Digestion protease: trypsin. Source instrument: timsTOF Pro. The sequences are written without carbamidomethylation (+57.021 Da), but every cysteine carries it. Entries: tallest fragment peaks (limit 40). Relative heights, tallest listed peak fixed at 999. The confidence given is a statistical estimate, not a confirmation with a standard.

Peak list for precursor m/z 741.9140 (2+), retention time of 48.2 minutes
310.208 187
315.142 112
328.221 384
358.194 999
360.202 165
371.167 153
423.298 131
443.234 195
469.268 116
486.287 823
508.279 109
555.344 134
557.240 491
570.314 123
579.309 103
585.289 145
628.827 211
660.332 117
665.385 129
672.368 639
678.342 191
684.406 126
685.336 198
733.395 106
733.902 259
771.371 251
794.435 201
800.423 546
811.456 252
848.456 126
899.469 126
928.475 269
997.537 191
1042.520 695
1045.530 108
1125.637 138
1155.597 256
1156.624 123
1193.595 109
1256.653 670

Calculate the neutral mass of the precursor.
1481.813 Da = 2 × (m/z − 1.00728).

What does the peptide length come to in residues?
12 residues long.

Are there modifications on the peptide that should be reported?
No, none to report.

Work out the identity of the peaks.
358.194 y3
486.287 y4
672.368 y5
800.423 y6
928.475 y7
1042.520 y8
1155.597 y9
1256.653 y10
628.827 y10^2
328.221 b3
555.344 b5
811.456 b7
997.537 b8
1125.637 b9
469.268 y4-NH3
310.208 b3-H2O
423.298 b4-H2O
665.385 b6-H2O
794.435 b7-NH3
733.395 precursor-NH3^2
315.142 internal QW
371.167 internal NQQ
443.234 internal QWK
557.240 internal NQQW

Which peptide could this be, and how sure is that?
LITINQQWKPIE
Match confidence: 99%

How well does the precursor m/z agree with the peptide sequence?
The error is -7.3 ppm relative to the theoretical m/z of 741.9194.

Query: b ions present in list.
b3, b5, b7, b8 and b9.

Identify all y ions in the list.
y3, y4, y5, y6, y7, y8, y9 and y10.